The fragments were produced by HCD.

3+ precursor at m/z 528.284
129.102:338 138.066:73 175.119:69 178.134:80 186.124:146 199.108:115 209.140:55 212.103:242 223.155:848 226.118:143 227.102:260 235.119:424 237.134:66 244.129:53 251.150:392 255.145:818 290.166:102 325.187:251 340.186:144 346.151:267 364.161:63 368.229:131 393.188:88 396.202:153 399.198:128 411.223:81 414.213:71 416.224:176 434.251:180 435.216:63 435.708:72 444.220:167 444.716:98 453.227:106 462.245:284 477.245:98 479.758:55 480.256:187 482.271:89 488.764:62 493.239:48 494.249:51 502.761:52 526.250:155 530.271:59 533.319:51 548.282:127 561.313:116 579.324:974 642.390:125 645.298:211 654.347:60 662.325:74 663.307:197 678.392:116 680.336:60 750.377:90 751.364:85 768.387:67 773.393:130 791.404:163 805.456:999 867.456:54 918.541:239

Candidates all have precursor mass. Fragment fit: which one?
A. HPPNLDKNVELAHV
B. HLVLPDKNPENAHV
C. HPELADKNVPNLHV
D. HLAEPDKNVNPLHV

The answer is C, HPELADKNVPNLHV. Matched fragment ions of the b and y series: 2 for A, 2 for B, 15 for C and 13 for D.

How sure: confident
Ion assignments: 235.119 -> b2, 237.134 -> y2-H2O, 255.145 -> y2, 290.166 -> y5++, 325.187 -> int PNL, 340.186 -> int PEL, 346.151 -> b3-H2O, 364.161 -> b3, 368.229 -> y3, 396.202 -> b7++, 411.223 -> int PELA, 444.220 -> b8-H2O++, 444.716 -> b8-NH3++, 453.227 -> b8++, 462.245 -> int PNLH, 477.245 -> b4, 482.271 -> y4, 494.249 -> b9-NH3++, 502.761 -> b9++, 526.250 -> int PELAD, 530.271 -> b5-H2O, 548.282 -> b5, 579.324 -> y5, 645.298 -> b6-H2O, 654.347 -> int PELADK, 663.307 -> b6, 678.392 -> y6, 773.393 -> b7-H2O, 791.404 -> b7